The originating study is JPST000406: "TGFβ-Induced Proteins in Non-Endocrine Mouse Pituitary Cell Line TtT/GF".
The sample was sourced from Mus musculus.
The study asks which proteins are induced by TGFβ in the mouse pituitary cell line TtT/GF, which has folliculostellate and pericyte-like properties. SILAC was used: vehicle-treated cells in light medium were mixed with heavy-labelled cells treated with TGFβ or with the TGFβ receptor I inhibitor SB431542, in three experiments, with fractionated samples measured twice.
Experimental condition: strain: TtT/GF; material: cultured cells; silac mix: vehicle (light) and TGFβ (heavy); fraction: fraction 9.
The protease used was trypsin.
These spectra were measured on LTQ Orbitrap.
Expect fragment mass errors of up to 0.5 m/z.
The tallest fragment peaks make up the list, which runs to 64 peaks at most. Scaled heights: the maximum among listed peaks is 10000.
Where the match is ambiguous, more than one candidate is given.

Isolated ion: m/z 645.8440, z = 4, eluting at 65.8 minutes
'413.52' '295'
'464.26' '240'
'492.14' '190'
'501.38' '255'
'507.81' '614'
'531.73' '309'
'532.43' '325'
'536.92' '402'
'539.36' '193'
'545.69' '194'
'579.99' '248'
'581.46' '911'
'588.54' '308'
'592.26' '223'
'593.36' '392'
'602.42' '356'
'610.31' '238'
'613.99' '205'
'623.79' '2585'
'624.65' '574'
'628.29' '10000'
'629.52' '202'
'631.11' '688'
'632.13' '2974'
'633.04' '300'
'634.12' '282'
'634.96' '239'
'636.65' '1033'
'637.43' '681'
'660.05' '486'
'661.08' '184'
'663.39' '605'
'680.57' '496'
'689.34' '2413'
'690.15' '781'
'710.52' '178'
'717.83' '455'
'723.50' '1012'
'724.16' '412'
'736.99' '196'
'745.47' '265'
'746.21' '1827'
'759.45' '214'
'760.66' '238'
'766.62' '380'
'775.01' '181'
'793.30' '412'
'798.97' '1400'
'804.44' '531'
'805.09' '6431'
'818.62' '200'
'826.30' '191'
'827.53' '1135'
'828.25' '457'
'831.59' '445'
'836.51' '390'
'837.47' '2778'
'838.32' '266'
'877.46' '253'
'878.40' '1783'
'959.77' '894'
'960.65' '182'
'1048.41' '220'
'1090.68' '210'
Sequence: APDELHYTYLDTFGR[Label:13C(6)]PVIVAYK[Label:13C(6)], probability 99%
Modified residues: a heavy SILAC label on R15 and a heavy SILAC label on K22
Calculated mass: 2579.3463 Da
Bonds covered: 10 of 21
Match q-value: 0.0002
Protein match: Dolichyl-diphosphooligosaccharide--protein glycosyltransferase subunit 1 (Rpn1, Q91YQ5)
Observed mass: 2579.347 Da
Fragment assignments: {"581.46": "y10++ or y5-H2O", "628.29": "b16+++", "632.13": "y11++", "663.39": "b6", "689.34": "y12++", "723.50": "y18+++", "746.21": "y13++", "798.97": "y20-H2O+++", "805.09": "y20+++", "827.53": "y14++", "837.47": "y21+++", "878.40": "y15++", "959.77": "y16++"}